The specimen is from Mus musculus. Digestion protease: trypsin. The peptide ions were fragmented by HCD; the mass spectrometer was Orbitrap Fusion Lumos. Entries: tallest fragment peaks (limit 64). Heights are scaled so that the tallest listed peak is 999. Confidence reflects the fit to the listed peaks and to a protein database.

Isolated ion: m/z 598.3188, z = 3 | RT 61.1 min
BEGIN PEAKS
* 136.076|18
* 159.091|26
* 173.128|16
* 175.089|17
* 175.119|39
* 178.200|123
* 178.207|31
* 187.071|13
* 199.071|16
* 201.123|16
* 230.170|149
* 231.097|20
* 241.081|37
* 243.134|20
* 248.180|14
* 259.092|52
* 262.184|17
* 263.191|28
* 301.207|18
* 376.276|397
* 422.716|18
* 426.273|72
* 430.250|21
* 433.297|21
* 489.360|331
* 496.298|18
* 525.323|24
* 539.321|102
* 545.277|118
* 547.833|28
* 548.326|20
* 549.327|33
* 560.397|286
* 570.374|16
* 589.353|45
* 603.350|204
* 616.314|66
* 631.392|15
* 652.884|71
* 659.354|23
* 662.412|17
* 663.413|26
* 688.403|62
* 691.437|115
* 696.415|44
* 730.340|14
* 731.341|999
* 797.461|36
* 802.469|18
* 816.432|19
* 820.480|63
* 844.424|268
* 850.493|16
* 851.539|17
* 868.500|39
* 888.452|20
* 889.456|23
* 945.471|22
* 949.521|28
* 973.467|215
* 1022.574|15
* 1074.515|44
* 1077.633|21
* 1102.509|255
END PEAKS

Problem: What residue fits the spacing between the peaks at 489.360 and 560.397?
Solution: That is a gap of 71.037, so it matches alanine (A) (residue mass 71.037).

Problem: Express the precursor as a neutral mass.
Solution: Subtract 1.00728 from the m/z and multiply the result by 3: 1791.935 Da.

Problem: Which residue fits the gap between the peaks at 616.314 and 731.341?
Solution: Gap of 115.027 observed, consistent with residue mass 115.027 for aspartate (D).

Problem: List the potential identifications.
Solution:
#1 [TMT6plex]-AEDADIEEMALK[TMT6plex] (prob. 0.99)

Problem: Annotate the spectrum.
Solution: 376.276 y1 | 489.360 y2 | 560.397 y3 | 691.437 y4 | 820.480 y5 | 949.521 y6 | 301.207 b1 | 430.250 b2 | 545.277 b3 | 616.314 b4 | 731.341 b5 | 844.424 b6 | 973.467 b7 | 1102.509 b8 | 802.469 y5-H2O | 816.432 a6 | 945.471 a7 | 1074.515 a8 | 187.071 int DA | 231.097 int EE-CO | 241.081 int EE-H2O | 243.134 int IE | 259.092 int EE | 230.170 tag ion

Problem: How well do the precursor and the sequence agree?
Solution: The error is +0.9 ppm relative to the theoretical m/z of 598.3183.

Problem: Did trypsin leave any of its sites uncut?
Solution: None were missed.

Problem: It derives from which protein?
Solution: O-phosphoseryl-tRNA(Sec) selenium transferase (Sepsecs, Q6P6M7), residues 479 to 490.

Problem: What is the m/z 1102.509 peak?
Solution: m/z 1102.509 is identified as b8, representing the first 8 residues (AEDADIEE), charge 1+.